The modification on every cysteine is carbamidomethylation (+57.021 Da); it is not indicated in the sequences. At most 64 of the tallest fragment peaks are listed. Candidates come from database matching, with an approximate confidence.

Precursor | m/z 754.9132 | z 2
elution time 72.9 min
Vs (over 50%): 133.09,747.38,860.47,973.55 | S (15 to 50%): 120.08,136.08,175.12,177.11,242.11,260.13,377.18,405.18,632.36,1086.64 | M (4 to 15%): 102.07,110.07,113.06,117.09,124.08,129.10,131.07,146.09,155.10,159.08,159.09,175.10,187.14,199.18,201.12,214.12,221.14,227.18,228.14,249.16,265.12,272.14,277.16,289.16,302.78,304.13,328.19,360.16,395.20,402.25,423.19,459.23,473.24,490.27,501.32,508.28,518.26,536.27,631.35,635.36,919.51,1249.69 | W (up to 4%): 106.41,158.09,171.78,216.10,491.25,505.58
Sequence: TGTYILIDMVLNR
How sure: 0.99
Not ruled out: n/a
Modified residues: none
Chemical formula: C67H113N17O20S
Calculated monoisotopic mass: 1507.8069 Da
Share of listed intensity explained: 62%
Backbone bonds with an ion: 11 of 12
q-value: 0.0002
Measured neutral mass: 1507.812 Da
Residues whose order the peaks leave open: T1-G2
Ions assigned: y_8 at 973.55, y_7 at 860.47, y_6 at 747.38, y_5 at 632.36, y_9 at 1086.64, Imm-Y at 136.08, b_3 at 260.13, b_3-H2O at 242.11, b_4-H2O at 405.18, y_1 at 175.12, b_4 at 423.19, a_5 at 508.28, b_5-H2O at 518.26, int TY at 265.12, int YI-CO at 249.16, int YI at 277.16, y_2 at 289.16, a_4 at 395.20, int LIDM at 473.24, y_3 at 402.25, b_6-H2O at 631.35, b_2 at 159.08, int IL at 227.18, y_2-NH3 at 272.14, y_4 at 501.32, b_5 at 536.27, int IDMV at 459.23, int LN at 228.14, int IL-CO at 199.18, y_1-NH3 at 158.09

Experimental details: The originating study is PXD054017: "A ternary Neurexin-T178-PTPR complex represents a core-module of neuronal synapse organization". Organisms in this study: Mus musculus and Rattus norvegicus. The peptides come from proteins digested with trypsin. Fragmentation was done with HCD.